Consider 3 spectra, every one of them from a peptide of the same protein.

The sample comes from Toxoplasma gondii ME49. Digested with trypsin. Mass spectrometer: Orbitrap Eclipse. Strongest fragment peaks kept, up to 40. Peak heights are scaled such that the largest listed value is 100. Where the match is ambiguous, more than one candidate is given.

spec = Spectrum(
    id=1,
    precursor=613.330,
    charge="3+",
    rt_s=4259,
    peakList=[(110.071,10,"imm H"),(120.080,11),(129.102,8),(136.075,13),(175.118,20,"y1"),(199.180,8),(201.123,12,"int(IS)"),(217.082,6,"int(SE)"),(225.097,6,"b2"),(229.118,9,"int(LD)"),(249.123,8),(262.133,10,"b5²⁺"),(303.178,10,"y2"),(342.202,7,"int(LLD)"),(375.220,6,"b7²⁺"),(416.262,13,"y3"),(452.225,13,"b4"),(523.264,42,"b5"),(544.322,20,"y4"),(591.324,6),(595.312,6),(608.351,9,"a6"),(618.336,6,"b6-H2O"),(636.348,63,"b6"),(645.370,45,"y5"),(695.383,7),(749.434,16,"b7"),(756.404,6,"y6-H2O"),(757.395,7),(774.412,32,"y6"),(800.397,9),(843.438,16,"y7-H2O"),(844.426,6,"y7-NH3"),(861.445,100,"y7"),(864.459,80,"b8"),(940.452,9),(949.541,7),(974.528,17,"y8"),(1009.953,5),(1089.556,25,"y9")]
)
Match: HSQVALLDISETQLQR (confident)

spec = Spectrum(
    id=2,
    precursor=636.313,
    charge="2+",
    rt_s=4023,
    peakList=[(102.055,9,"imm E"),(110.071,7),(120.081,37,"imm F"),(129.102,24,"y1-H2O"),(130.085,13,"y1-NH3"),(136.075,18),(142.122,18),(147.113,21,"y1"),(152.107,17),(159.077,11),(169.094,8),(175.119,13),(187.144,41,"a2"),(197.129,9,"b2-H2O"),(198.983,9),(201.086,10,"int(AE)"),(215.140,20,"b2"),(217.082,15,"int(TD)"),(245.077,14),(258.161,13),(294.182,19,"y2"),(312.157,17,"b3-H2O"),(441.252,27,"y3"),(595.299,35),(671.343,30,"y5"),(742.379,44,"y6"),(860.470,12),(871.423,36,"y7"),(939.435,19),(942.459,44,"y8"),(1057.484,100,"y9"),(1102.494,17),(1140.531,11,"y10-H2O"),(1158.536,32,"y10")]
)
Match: LTDAEATEFFK (confident)

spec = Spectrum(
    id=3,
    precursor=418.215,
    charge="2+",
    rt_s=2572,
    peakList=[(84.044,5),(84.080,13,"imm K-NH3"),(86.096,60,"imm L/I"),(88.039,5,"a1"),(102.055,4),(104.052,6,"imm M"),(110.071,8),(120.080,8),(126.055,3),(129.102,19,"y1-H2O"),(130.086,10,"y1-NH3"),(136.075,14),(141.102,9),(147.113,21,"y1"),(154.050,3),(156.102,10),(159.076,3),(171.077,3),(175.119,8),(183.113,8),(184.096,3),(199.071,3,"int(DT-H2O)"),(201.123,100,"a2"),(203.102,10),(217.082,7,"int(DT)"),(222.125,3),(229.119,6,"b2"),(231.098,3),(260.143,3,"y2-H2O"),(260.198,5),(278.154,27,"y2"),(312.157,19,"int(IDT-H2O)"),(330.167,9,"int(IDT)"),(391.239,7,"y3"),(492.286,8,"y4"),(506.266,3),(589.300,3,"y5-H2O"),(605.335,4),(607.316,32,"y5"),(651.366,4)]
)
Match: DIDTIMK (confident)

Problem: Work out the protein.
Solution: 3-hydroxyacyl-CoA dehydrogenase, NAD binding domain-containing protein (TGME49_232090, A0A125YLX3).

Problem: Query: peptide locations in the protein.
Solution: HSQVALLDISETQLQR (159-174), LTDAEATEFFK (192-202), DIDTIMK (436-442).

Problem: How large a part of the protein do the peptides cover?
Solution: Coverage 7% (34/509 residues).